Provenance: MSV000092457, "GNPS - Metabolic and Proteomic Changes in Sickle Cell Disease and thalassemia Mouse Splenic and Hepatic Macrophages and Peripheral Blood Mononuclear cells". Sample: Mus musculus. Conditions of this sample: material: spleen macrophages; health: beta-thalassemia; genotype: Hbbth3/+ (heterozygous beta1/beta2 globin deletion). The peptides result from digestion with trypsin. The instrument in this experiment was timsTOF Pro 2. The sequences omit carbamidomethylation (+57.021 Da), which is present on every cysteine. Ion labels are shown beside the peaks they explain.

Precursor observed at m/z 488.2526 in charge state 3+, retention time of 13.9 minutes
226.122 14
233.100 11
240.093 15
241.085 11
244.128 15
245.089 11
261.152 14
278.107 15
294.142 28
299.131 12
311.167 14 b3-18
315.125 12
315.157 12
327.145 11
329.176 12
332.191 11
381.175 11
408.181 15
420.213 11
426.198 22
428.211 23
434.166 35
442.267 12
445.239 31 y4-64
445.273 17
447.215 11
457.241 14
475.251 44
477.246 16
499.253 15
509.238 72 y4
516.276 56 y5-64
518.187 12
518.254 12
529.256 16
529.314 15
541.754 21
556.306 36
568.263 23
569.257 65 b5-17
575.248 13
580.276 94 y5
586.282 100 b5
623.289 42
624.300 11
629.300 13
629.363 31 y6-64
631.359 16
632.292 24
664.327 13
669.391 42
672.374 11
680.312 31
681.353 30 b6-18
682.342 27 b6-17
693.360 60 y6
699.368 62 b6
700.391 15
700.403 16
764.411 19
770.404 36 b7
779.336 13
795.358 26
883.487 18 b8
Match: KAEEQLALATNM(+15.99)K, probability 98%
Elemental formula: C61H107N17O22S | Error: -9.4 ppm | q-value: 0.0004 | Source protein: Neutrophil cytosol factor 2 (Ncf2, O70145) | Species: Mus musculus | Precursor neutral mass: 1461.736 Da
Likely also present: KDAQILYNAGENK (3+, m/z 488.58): b2 244.128, y5 518.254, b5 556.306, b6 669.391, y7 795.358